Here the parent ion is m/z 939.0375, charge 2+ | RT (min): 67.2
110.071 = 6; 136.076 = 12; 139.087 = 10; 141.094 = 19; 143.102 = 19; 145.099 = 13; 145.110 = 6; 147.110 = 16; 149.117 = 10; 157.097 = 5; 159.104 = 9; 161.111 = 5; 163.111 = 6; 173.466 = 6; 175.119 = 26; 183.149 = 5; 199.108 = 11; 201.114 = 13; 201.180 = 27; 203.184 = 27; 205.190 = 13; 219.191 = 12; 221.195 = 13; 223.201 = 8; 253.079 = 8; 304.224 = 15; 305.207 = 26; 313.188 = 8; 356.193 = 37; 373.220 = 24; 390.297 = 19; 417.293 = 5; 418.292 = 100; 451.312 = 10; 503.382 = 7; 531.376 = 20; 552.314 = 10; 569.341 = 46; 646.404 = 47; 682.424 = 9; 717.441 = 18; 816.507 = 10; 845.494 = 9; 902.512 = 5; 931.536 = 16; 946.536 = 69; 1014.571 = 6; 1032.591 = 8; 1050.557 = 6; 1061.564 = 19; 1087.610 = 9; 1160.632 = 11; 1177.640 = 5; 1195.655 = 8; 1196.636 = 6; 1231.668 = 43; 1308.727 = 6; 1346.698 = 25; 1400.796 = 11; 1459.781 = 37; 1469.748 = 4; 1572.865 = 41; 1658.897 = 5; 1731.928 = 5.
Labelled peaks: 175.119 -> y1; 373.220 -> y3; 569.341 -> y5; 682.424 -> y6; 845.494 -> y7; 946.536 -> y8; 1061.564 -> y9; 1160.632 -> y10; 1231.668 -> y11; 1346.698 -> y12; 1459.781 -> y13; 418.292 -> b1; 531.376 -> b2; 646.404 -> b3; 717.441 -> b4; 816.507 -> b5; 931.536 -> b6; 1032.591 -> b7; 1195.655 -> b8; 1308.727 -> b9; 356.193 -> y3-NH3; 552.314 -> y5-NH3; 1014.571 -> b7-H2O; 1177.640 -> b8-H2O; 390.297 -> a1; 503.382 -> a2; 199.108 -> int. PT; 136.076 -> immonium Y
Shortlist:
#1 [+304.2054]-LLDAVDTYIPVPTR (confidence 0.99)
PTMs: an iTRAQ 8-plex tag on the N-terminus
Chemical formula: C79[13C]7H141N20[15N]O25
Monoisotopic mass: 1876.0613 Da
Bond coverage: 11 of 13
Observed mass: 1876.060 Da

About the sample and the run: Sample organism: Sus scrofa domesticus. Proteolysis: trypsin. Spectra were recorded on Orbitrap Fusion using HCD fragmentation.